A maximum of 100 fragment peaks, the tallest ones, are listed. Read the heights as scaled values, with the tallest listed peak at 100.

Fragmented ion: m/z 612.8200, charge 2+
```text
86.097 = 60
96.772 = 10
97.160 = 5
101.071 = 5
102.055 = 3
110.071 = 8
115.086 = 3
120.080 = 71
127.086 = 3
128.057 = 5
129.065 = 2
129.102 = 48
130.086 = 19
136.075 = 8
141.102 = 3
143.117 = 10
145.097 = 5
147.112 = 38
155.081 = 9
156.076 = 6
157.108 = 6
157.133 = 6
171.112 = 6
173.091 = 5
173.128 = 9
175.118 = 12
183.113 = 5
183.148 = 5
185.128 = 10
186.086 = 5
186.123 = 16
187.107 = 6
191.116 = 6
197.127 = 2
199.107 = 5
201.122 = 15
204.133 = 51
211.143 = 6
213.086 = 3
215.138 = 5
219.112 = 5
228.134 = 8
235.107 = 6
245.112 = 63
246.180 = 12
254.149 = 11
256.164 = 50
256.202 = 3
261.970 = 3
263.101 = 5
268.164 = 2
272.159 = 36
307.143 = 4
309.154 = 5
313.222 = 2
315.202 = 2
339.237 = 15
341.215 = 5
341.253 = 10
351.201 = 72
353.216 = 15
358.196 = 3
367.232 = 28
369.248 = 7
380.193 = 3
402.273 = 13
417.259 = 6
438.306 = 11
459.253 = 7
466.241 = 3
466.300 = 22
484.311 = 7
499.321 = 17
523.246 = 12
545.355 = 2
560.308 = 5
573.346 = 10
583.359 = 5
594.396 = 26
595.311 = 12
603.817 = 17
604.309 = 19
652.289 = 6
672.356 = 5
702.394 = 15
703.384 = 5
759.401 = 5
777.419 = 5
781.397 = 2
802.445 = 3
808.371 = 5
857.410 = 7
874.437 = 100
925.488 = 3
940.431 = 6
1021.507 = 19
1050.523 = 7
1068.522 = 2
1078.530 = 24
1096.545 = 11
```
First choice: RFLGVEGDFGK (99%)
Formula: C56H85N15O16; Theoretical neutral mass: 1223.6299 Da; Backbone bonds with an ion: 8 of 10; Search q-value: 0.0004; Order taken from the database: F2-L3, G4-V5
Annotation: [(874.437, "b8"), (351.201, "y3"), (120.080, "immonium F"), (86.097, "immonium L/I"), (204.133, "y2"), (129.102, "y1-H2O"), (147.112, "y1"), (1078.530, "b10"), (1021.507, "b9"), (130.086, "y1-NH3"), (604.309, "precursor-NH3^2+"), (603.817, "precursor-H2O^2+"), (186.123, "y2-H2O"), (702.394, "b6"), (523.246, "y5"), (143.117, "int(LG-CO)"), (573.346, "b5"), (857.410, "b8-NH3"), (1050.523, "y10-H2O"), (171.112, "int(LG)"), (417.259, "b3"), (652.289, "y6"), (235.107, "int(DF-CO)"), (187.107, "y2-NH3"), (263.101, "int(DF)"), (808.371, "y8"), (759.401, "b7"), (102.055, "immonium E"), (1068.522, "y10"), (545.355, "a5")]

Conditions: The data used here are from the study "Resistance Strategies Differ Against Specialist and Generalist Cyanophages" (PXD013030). Peptides were generated by digestion with trypsin. Instrument: Q Exactive (fragmentation by HCD).